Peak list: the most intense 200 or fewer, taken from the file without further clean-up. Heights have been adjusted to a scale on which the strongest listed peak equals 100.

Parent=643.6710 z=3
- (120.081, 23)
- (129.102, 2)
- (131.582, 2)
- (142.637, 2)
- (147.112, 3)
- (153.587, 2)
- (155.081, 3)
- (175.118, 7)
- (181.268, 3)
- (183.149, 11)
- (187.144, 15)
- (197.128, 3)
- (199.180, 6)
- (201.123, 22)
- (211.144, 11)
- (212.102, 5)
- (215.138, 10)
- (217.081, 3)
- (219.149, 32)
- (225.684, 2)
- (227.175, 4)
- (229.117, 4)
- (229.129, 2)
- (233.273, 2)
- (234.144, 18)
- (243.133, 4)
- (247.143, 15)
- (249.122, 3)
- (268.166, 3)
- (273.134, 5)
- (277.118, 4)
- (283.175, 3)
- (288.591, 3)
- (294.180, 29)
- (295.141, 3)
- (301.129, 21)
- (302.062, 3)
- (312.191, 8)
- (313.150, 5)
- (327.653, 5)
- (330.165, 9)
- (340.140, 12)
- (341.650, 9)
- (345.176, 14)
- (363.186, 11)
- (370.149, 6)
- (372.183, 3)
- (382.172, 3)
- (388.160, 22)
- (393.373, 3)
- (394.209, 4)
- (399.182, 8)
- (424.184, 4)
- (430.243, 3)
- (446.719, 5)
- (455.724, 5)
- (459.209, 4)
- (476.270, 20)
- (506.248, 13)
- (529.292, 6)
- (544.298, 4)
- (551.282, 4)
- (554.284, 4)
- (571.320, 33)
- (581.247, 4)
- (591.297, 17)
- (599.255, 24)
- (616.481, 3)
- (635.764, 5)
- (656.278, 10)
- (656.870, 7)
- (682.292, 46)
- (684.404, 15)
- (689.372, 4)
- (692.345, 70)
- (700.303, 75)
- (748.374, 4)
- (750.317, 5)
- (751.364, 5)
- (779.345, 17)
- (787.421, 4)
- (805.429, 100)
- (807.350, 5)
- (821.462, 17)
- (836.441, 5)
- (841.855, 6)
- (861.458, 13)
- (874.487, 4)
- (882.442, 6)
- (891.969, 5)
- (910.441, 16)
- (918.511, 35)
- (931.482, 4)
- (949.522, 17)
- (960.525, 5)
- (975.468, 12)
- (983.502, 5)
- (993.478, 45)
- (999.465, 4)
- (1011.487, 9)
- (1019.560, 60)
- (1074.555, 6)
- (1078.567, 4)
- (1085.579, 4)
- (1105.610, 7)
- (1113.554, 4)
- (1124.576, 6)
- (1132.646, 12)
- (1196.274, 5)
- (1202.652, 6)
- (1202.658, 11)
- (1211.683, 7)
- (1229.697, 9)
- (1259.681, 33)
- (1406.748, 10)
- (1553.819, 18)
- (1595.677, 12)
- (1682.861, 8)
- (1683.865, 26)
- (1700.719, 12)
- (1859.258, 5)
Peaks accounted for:
y1: 147.112
y2: 234.144
y3: 363.186
y4: 476.270
y5: 591.297
y6: 692.345
y7: 805.429
y8: 918.511
y9: 1019.560
y10: 1132.646
y11: 1229.697
b2: 301.129
b3: 388.160
b5: 599.255
b6: 700.303
b7^2+: 399.182
b8: 910.441
b8^2+: 455.724
b9: 1011.487
b9^2+: 506.248
b10: 1124.576
y1-H2O: 129.102
y3-H2O: 345.176
y7-H2O: 787.421
y7-H2O^2+: 394.209
y11-H2O: 1211.683
y12-H2O^2+: 656.870
b3-H2O: 370.149
b5-H2O: 581.247
b6-H2O: 682.292
b6-H2O^2+: 341.650
b7-H2O: 779.345
b8-H2O^2+: 446.719
b9-H2O: 993.478
a2: 273.134
a8: 882.442
int. PL-CO: 183.149
int. LT-CO: 187.144
int. LT-H2O: 197.128
int. II-CO: 199.180
int. DI-CO: 201.123
int. PL: 211.144
int. PN: 212.102
int. LT: 215.138
int. TD: 217.081
int. II: 227.175
int. DI: 229.117
int. IE: 243.133
int. TPL-H2O: 294.180
int. PNT-H2O: 295.141
int. TPL: 312.191
int. PNT: 313.150
int. ITD: 330.165
int. TDIE: 459.209
Candidates, best first:
* HYSPNTPLTIITDIESK (very strong, 99%)
Modifications: none; Molecular formula: C86H137N21O29; Bonds covered: 14 of 16; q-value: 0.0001; Residues whose order the peaks leave open: H1-Y2, P4-N5

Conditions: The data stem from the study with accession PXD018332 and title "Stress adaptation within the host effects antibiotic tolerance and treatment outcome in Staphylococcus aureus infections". organism=Staphylococcus aureus. Experimental condition: extract: insoluble protein fraction, trypsin digest. Digestion of the proteins employed trypsin. Instrument: Q Exactive.